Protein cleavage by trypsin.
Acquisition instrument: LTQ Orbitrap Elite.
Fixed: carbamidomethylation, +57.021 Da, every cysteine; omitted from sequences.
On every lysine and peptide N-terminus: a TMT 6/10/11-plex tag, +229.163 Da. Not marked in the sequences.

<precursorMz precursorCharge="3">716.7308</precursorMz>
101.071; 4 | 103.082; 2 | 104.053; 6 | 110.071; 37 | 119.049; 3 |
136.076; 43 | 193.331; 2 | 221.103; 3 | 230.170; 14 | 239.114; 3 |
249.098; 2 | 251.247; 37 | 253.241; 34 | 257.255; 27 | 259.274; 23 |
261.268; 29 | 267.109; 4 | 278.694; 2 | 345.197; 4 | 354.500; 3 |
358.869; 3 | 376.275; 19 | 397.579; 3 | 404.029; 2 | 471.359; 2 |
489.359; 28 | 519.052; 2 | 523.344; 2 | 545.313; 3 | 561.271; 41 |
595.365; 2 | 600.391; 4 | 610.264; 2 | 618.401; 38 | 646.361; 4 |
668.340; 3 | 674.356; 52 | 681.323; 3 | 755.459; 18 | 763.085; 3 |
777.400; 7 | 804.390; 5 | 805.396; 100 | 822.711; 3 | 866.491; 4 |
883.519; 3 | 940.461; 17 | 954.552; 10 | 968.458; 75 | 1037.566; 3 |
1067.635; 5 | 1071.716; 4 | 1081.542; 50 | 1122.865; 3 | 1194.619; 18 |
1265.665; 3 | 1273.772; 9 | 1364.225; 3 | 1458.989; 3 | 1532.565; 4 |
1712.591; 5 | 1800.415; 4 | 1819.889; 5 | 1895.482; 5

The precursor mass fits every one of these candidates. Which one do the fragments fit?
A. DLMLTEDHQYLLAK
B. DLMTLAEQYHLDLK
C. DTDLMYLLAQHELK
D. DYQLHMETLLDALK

DTDLMYLLAQHELK, labeled C. Matched ions (b and y): 2 for A, 3 for B, 15 for C and 3 for D.

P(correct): 99%
Labelled peaks:
- y1, 376.275
- y2, 489.359
- y3, 618.401
- y4, 755.459
- y5, 883.519
- y6, 954.552
- y7, 1067.635
- b1, 345.197
- b3, 561.271
- b4, 674.356
- b5, 805.396
- b6, 968.458
- b7, 1081.542
- b8, 1194.619
- b9, 1265.665
- y3-H2O, 600.391
- y5-NH3, 866.491
- a4, 646.361
- a5, 777.400
- a6, 940.461
- internal HE-CO, 239.114
- internal HE-H2O, 249.098
- internal HE, 267.109
- immonium Q, 101.071
- immonium M, 104.053
- immonium H, 110.071
- immonium Y, 136.076
- cleaved tag, 230.170